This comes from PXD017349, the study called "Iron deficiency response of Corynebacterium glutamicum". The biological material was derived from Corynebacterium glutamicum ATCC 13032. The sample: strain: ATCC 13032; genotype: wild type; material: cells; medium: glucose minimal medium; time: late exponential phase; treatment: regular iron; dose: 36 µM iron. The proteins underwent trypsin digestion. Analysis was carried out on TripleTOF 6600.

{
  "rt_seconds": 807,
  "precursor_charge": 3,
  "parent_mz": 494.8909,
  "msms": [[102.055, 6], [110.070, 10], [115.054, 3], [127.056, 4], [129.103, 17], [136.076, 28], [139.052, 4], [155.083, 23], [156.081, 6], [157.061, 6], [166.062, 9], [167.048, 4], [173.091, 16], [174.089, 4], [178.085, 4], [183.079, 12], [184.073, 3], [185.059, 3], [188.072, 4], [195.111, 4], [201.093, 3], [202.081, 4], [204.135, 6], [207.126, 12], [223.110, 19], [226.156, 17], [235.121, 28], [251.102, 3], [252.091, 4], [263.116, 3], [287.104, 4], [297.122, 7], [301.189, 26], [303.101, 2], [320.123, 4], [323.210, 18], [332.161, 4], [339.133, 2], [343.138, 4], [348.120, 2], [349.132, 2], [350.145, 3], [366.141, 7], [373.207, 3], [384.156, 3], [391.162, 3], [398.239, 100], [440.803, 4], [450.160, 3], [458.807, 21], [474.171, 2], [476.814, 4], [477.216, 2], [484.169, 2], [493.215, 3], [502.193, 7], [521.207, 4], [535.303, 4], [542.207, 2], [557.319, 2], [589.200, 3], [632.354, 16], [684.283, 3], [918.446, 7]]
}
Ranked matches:
1. EANSYGNDPHPPKG (0.90)
Elemental formula: C63H91N19O23
Calculated mass: 1481.6535 Da
Precursor error: -1.8 ppm
Explained intensity: 62%
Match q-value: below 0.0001
Species: Corynebacterium glutamicum
Neutral mass: 1481.651 Da
Residues whose order the peaks leave open: E1-Y5, G6-D8, K13-G14
Fragment annotation: 102.055: a1+ | 110.070: H immonium | 136.076: Y immonium | 173.091: a2+ | 183.079: b2-H2O+ | 204.135: y2+ | 207.126: internal PH-CO | 223.110: internal SY-CO | 226.156: internal PK | 235.121: internal PH | 251.102: internal SY | 297.122: b3-H2O+ | 301.189: y3+ | 323.210: internal PPK | 350.145: internal DPH | 384.156: b4-H2O+ | 398.239: y4+ | 450.160: internal YGND | 535.303: y5+ | 557.319: internal PHPPK | 632.354: y6+ | 918.446: y9+